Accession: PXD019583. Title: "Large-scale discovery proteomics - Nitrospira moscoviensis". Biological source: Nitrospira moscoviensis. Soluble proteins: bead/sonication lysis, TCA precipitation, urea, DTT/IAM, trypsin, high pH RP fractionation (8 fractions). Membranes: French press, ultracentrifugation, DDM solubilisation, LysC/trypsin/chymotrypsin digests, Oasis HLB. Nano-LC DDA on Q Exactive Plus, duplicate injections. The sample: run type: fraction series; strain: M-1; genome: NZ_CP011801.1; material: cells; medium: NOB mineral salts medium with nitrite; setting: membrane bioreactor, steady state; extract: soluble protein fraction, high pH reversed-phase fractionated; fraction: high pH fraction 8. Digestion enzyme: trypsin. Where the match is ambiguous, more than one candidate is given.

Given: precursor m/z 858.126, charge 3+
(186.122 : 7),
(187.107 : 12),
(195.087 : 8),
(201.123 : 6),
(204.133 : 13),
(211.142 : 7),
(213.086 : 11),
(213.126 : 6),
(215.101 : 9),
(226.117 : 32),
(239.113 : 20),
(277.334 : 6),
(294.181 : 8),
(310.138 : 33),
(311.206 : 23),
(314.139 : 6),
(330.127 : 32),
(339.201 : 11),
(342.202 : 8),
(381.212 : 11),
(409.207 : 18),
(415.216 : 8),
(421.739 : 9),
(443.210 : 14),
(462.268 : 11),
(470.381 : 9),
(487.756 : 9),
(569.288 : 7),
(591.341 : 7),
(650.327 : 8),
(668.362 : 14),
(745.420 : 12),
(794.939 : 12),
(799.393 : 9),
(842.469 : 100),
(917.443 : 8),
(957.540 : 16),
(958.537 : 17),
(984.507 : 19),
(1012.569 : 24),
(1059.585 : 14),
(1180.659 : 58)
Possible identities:
#1 GKPLTEQVMPPDVPAGLPSELLQR, 90%
Theoretical neutral mass: 2571.3731 Da
Share of listed intensity explained: 53%
Cleavages seen: 6 of 23
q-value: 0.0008
Protein match: RND efflux system, outer membrane factor lipoprotein (ttgC, A0A0K2G6B8)
Location: 263-286
Taxon: Nitrospira moscoviensis
Precursor neutral mass: 2571.356 Da
Order not shown by the fragments: G1-K2, P3-M9, P10-V13, P14-A15, G16-L17, S19-R24
Labelled peaks: [(745.420, "y6"), (842.469, "y7 +P"), (421.739, "y7++"), (1012.569, "y9 +GL"), (1180.659, "y11 +PA"), (794.939, "y15++"), (186.122, "b2 +GK"), (984.507, "b9"), (226.117, "PAG internal"), (310.138, "PPD internal"), (339.201, "PAGL internal"), (409.207, "PPDV internal"), (569.288, "PLTEQ internal"), (668.362, "PLTEQV internal")]
Further peaks fit a co-eluting peptide: DVDLIVTPVTPTPAFK [z=2] - b2 215.101, y2 294.181, b3 330.127, b4 443.210, y4 462.268, y9 957.540